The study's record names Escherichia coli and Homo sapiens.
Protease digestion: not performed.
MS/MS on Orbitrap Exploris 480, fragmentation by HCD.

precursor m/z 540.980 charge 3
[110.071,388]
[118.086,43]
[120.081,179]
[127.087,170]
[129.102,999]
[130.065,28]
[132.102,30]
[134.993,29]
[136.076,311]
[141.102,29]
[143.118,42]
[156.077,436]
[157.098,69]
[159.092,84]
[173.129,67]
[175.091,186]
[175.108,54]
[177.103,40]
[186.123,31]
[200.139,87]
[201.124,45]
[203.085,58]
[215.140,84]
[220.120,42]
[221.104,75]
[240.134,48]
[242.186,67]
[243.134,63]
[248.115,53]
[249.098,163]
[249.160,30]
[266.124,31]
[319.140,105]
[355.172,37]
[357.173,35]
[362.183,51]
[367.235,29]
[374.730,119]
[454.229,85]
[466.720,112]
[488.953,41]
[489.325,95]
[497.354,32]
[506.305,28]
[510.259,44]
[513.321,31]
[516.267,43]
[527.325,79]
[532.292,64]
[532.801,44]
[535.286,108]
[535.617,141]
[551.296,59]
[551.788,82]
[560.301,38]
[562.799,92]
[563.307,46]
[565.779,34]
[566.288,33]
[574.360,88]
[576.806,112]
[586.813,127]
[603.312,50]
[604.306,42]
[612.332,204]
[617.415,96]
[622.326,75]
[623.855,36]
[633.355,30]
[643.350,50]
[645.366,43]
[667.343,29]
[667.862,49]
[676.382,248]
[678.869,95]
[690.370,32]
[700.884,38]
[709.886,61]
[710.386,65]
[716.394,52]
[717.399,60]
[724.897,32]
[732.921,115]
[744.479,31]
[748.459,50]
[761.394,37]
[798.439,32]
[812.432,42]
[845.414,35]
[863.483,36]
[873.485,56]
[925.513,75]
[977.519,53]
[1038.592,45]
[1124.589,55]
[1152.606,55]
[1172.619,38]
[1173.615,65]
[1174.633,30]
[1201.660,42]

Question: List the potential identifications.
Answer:
1. GVIKVFNDMKVRKS (near certain)

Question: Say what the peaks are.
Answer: {"617.415": "y5", "748.459": "y6", "374.730": "y6++", "863.483": "y7", "977.519": "y8", "1124.589": "y9", "562.799": "y9++", "612.332": "y10++", "676.382": "y11++", "732.921": "y12++", "488.953": "y12+++", "157.098": "b2", "873.485": "b8", "667.862": "y11-NH3++", "129.102": "a2", "242.186": "a3", "120.081": "F immonium"}